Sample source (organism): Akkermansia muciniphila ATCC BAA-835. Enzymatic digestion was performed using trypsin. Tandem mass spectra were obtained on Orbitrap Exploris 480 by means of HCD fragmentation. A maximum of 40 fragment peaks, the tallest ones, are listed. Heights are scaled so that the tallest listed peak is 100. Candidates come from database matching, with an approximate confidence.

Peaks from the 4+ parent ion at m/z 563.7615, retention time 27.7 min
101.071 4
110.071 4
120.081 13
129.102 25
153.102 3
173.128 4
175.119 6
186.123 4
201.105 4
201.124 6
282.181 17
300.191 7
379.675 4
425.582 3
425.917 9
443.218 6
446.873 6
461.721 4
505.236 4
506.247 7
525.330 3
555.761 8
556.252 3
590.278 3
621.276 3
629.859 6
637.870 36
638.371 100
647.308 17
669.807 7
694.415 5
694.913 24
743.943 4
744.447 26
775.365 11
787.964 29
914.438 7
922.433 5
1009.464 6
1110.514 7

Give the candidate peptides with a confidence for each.
GKLFHDSEPMTSFQGFHMR [high]

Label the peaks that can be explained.
y5 = 647.308 | b3-NH3 = 282.181 | immonium F = 120.081 | y6 = 775.365 | y9^2 = 555.761 | b9^2 = 506.247 | y11^2 = 669.807 | b8 = 914.438 | y9 = 1110.514 | y1 = 175.119 | y11^3 = 446.873 | y8 = 1009.464 | y3 = 443.218 | y7 = 922.433 | y7^2 = 461.721 | immonium H = 110.071 | y8^2 = 505.236 | y6-NH3^2 = 379.675 | b2 = 186.123 | immonium Q = 101.071 | y10^2 = 621.276